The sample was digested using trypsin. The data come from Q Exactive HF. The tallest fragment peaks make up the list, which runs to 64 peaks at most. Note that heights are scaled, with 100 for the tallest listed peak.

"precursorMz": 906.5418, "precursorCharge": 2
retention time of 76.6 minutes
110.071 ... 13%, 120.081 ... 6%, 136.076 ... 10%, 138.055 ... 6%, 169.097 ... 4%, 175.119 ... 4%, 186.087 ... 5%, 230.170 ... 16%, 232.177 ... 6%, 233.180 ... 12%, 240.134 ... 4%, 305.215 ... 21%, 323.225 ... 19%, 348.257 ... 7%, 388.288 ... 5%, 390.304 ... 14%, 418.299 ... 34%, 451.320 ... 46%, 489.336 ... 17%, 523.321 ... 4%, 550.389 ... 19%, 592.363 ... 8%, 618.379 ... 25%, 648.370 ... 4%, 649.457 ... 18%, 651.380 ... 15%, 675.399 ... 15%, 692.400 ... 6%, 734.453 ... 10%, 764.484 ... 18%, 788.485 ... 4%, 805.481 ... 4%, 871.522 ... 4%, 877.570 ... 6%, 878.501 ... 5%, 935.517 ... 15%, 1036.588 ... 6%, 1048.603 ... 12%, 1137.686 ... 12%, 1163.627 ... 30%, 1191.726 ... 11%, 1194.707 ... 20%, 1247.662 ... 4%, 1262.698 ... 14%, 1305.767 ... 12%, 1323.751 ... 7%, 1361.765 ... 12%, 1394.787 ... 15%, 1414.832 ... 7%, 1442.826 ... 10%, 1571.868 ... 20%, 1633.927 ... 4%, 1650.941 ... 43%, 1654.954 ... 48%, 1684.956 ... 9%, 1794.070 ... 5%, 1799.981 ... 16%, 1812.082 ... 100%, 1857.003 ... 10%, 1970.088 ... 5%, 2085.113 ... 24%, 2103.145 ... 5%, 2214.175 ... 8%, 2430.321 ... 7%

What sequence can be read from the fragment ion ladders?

With a charge of 2+, the precursor at m/z 906.5418 amounts to 1811.069 Da as a neutral molecule.

y ladder from the C-terminus, baseline water + proton = 19.018:
y1 451.320: +432.302 = K(+304.21)
y2 550.389: +99.069 = V
y3 649.457: +99.068 = V
y4 764.484: +115.027 = D
y5 877.570: +113.086 = L/I
y7 1137.686: +260.116 = maybe L/I + M(+15.99), or P + Y; order not shown
y8 1194.707: +57.021 = G
y9 1323.751: +129.044 = E
y10 1394.787: +71.036 = A
Intact peptide (MH+) less the final y ion: 417.29 = L/I with the terminal +304.21

Reading from the N-terminal end, the b series starts at a proton (1.007):
b1 418.299: +417.292 = L/I with the terminal +304.21
b2 489.336: +71.037 = A
b3 618.379: +129.043 = E
b4 675.399: +57.020 = G
b6 935.517: +260.118 = maybe L/I + M(+15.99), or P + Y; order not shown
b7 1048.603: +113.086 = L/I
b8 1163.627: +115.024 = D
b9 1262.698: +99.071 = V
b10 1361.765: +99.067 = V
MH+ less water exceeds the last b ion by 432.30, corresponding to K(+304.21)

Together the steps give (+304.21)-LAEG[260.118 Da]LDVVK(+304.21), with each open stretch written as its mass. I and L are not distinguished.

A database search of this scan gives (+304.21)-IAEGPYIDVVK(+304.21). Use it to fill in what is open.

PY accounts for the 260.118 gap (calc. 260.116).
Its calculated mass is 1811.069 Da, and the precursor gives 1811.069.

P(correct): 99%
Peak identities:
  1812.082 parent
  451.320 y1
  418.299 b1
  1163.627 b8
  618.379 b3
  305.215 whole tag
  1194.707 y8
  550.389 y2
  764.484 y4
  649.457 y3
  489.336 b2
  1394.787 y10
  675.399 b4
  935.517 b6
  1262.698 b9
  390.304 a1
  1361.765 b10
  1137.686 y7
  1048.603 b7
  136.076 imm. Y
  1323.751 y9
  877.570 y5